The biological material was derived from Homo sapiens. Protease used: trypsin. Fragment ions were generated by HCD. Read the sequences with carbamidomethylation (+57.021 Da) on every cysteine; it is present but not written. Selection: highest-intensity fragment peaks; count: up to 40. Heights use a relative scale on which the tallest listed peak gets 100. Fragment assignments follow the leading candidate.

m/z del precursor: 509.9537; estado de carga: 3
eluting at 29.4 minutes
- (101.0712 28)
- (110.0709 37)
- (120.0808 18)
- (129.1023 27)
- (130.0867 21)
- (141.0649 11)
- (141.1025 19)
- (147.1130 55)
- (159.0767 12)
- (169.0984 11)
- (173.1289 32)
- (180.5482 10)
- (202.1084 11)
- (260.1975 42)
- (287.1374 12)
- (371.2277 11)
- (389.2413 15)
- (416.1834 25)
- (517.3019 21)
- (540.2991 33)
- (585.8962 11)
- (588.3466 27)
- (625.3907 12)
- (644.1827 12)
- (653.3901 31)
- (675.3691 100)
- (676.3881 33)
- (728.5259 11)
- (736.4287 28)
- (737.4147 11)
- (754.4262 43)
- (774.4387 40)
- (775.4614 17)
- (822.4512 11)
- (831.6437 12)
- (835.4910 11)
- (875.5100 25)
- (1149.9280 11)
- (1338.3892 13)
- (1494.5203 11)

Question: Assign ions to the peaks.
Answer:
| m/z | ion |
|---|---|
| 147.1130 | y_1 +K |
| 260.1975 | y_2 +L |
| 389.2413 | y_3 +E |
| 517.3019 | y_4 +Q |
| 588.3466 | y_5 +A |
| 675.3691 | y_6 +S |
| 774.4387 | y_7 +V |
| 169.0984 | b_2 +PA |
| 540.2991 | b_6 |
| 754.4262 | b_8 +IT |
| 129.1023 | y_1-H2O |
| 130.0867 | y_1-NH3 |
| 371.2277 | y_3-H2O |
| 835.4910 | b_9-H2O |
| 141.1025 | a_2 |
| 141.0649 | int GT-H2O |
| 159.0767 | int GT |
| 287.1374 | int SAQ |
| 416.1834 | int SAQE |
| 101.0712 | immonium Q |

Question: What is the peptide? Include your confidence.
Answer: PAGRGTITVSAQELK
Probability: 99%
Close rivals: none found

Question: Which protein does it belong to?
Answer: Copine-1 (CPNE1, Q99829), residues 121 to 135.

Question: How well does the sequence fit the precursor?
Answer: Error -1.6 ppm vs. calculated m/z 509.9545.